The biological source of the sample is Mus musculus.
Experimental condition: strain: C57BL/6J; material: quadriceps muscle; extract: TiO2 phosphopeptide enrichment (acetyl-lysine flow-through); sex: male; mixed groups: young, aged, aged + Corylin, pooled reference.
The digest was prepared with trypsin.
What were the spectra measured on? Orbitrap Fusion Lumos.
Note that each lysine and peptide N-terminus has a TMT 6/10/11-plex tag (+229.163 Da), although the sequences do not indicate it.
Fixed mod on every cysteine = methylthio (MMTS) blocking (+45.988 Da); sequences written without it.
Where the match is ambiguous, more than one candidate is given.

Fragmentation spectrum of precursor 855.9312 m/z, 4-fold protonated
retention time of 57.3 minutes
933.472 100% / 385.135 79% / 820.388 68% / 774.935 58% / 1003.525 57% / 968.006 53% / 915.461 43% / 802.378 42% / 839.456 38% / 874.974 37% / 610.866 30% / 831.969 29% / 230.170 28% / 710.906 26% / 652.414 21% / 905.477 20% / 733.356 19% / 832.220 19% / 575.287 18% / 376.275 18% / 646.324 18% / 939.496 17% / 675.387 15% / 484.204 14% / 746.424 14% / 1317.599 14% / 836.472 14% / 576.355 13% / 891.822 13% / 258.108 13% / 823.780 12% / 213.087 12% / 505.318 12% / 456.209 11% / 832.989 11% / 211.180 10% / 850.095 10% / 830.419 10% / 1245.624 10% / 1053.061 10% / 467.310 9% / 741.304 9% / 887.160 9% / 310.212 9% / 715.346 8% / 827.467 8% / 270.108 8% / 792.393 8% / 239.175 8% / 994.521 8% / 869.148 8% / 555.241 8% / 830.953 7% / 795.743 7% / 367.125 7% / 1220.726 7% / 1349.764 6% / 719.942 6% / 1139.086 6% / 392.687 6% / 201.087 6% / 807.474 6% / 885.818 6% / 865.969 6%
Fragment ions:
internal EA 201.087
whole tag 230.170
internal AGE 258.108
y1 376.275
y4++ 467.310
y2 505.318
b3 575.287
y3 576.355
y7++ 610.866
b4 646.324
y8++ 675.387
y9++ 710.906
b5-H2O 715.346
b5 733.356
y10++ 746.424
y11++ 774.935
a6 792.393
b6-H2O 802.378
b6 820.388
y12++ 839.456
y13-H2O++ 865.969
y13++ 874.974
a7 905.477
b7-H2O 915.461
b7 933.472
y14++ 939.496
y15++ 968.006
y16-H2O++ 994.521
y16++ 1003.525
y17++ 1053.061
y19++ 1139.086
y7 1220.726
y8 1349.764
Candidate sequences:
#1 SEEASSLPNGDVAGEAEGAAEGTEKAEK, probability 90%
Chemical formula: C134[13C]12H237N34[15N]3O56
Calculated monoisotopic mass: 3419.7149 Da
Precursor mass error: -5.6 ppm
Backbone bonds with an ion: 21 of 27
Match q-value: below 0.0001
From protein: SH3 domain-binding glutamic acid-rich protein (Sh3bgr, Q9WUZ7)
Protein's organism: Mus musculus